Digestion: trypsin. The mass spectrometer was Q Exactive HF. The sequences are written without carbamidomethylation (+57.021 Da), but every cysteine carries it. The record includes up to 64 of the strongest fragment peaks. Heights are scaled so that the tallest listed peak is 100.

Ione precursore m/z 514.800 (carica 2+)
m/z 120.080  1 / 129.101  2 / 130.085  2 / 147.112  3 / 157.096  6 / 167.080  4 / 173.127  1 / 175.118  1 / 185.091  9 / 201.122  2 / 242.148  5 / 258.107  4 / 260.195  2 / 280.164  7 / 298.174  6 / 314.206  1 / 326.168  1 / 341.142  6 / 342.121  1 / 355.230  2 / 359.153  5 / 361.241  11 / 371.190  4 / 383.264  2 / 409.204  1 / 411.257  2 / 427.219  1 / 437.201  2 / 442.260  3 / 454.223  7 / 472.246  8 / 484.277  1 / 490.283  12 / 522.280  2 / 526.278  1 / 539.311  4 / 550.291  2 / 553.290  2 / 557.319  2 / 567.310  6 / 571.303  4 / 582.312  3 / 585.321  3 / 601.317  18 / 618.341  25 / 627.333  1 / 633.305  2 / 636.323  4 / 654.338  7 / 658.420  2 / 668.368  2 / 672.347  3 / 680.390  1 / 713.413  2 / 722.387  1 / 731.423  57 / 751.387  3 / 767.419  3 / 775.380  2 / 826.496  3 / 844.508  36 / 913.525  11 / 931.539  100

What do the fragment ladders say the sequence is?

Neutral mass 1027.585 Da (precursor m/z 514.800, 2+).

From the C-terminus, the y series, with water plus one proton (19.018) as its origin:
y1 147.112: +128.094 = K
y2 260.195: +113.083 = L/I
y3 361.241: +101.046 = T
y4 490.283: +129.042 = E
y5 618.341: +128.058 = Q
y6 731.423: +113.082 = L/I
y7 844.508: +113.085 = L/I
y8 931.539: +87.031 = S
Delta mass, final y ion to intact peptide (MH+): 97.05 = P

b ions read from the N-terminal end; the starting point is a proton (1.007):
b2 185.091: +184.084 = possibly P + S (order not shown)
b3 298.174: +113.083 = L/I
b4 411.257: +113.083 = L/I
b5 539.311: +128.054 = Q

Matched to PSIIQETLK, 1027.591 Da calc. The ladders do not distinguish L from I.

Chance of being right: 99%
Annotated peaks: 931.54: y8, 731.42: y6, 844.51: y7, 618.34: y5, 601.32: y5-NH3, 490.28: y4, 361.24: y3, 913.53: y8-H2O, 185.09: b2, 280.16: b3-H2O, 298.17: b3, 157.10: a2, 341.14: internal-QET-H2O, 359.15: internal-QET, 242.15: internal-IQ, 371.19: internal-IQE, 539.31: b5, 167.08: b2-H2O, 258.11: internal-QE, 826.50: y7-H2O, 147.11: y1, 751.39: b7-H2O, 442.26: internal-SIIQ, 260.20: y2, 129.10: y1-H2O, 411.26: b4, 713.41: y6-H2O, 355.23: internal-IIQ, 383.26: a4, 201.12: internal-SI, 130.09: y1-NH3, 314.21: internal-SII, 173.13: internal-SI-CO